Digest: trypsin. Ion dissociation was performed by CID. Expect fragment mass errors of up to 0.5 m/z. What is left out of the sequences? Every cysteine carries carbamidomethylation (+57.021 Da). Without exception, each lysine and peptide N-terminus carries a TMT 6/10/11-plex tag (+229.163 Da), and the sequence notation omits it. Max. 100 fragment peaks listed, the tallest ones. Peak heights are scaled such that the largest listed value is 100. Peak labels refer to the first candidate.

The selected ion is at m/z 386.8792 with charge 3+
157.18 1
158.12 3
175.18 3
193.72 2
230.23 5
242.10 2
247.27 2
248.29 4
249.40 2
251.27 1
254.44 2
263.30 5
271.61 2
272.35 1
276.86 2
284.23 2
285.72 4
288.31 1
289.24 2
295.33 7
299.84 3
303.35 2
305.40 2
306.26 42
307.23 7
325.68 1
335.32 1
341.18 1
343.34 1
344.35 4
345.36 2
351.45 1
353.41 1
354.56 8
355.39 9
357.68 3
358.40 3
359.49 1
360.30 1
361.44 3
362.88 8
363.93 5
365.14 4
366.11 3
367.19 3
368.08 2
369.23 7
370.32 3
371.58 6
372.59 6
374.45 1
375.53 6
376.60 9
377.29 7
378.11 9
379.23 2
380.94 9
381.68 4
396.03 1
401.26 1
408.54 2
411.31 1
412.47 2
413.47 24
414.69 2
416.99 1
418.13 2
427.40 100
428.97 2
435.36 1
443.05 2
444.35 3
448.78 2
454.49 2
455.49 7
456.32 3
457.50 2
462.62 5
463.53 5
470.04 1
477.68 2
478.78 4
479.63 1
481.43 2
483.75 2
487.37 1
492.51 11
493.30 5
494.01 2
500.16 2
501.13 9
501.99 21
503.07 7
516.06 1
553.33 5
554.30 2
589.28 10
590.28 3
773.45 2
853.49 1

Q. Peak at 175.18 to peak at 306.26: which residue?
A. Observed difference: 131.08. Matching residue: methionine (M). Residue mass: 131.04.

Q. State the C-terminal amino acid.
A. Residue: arginine (R).

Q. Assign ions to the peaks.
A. 175.18 -> y1 | 306.26 -> y2 | 589.28 -> y5 | 295.33 -> y5++ | 427.40 -> b6++ | 378.11 -> y7-H2O++ | 358.40 -> a1 | 455.49 -> a2 | 492.51 -> y4 or b7++ | 380.94 -> precursor-H2O+++ | 590.28 -> y5 M+1

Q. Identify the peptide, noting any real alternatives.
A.
  RPSPGEMR (98%)

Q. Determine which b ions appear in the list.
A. b6.

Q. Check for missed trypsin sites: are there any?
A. It has none.

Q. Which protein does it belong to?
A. Phostensin (PPP1R18, Q6NYC8), residues 123 to 130.

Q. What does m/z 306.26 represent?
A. The peak at m/z 306.26 is y2: the last 2 residues (MR), charge 1+.